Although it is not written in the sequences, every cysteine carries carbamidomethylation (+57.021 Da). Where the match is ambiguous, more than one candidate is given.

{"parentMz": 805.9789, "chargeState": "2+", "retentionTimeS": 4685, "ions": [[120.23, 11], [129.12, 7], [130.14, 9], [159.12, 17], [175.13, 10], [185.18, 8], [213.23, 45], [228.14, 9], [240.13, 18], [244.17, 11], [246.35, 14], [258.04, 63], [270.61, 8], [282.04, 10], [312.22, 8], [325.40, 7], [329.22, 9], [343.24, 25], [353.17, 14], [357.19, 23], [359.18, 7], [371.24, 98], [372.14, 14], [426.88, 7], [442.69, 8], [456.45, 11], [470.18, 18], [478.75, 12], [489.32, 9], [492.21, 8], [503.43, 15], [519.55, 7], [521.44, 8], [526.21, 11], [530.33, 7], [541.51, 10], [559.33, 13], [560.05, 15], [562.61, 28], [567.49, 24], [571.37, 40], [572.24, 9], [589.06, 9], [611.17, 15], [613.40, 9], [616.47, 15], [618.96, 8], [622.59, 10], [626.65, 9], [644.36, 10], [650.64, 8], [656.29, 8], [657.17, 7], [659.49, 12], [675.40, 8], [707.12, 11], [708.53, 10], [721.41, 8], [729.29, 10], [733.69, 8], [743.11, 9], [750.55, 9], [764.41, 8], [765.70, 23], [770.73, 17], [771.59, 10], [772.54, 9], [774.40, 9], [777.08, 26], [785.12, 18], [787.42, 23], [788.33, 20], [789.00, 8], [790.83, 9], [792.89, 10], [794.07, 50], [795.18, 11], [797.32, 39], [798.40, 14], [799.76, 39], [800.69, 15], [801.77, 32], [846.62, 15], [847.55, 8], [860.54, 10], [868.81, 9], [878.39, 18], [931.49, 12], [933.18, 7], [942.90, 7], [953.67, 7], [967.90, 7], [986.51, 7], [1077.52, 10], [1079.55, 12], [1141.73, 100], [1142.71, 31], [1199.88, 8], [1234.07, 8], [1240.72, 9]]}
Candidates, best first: {"SAVIVPNSNLISGIVK": "99%"}
Chemical formula: C72H127N19O22; Precursor mass error: +1.8 ppm; Matched intensity: 36%; Bonds covered: 9 of 15; Neutral mass: 1609.943 Da
Marked peaks: 129.12 (y1-H2O), 130.14 (y1-NH3), 159.12 (b2), 240.13 (b3-H2O), 246.35 (y2), 258.04 (b3), 343.24 (a4), 353.17 (b4-H2O), 359.18 (y3), 371.24 (b4), 372.14 (b4 isotope), 503.43 (y5), 567.49 (b6), 571.37 (y11++), 616.47 (y6), 797.32 (prec-H2O++), 1141.73 (y11), 1142.71 (y11 isotope), 1240.72 (y12)

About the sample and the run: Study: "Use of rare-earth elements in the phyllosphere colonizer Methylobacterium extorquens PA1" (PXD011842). The sample was prepared from Methylorubrum extorquens PA1. Conditions of this sample: strain: PA1; material: bacterial cells; setting: in planta (Arabidopsis thaliana phyllosphere). Protease: trypsin. Measured on Orbitrap Fusion (HCD). Fragments were measured at unit resolution, so match them within 0.5 m/z.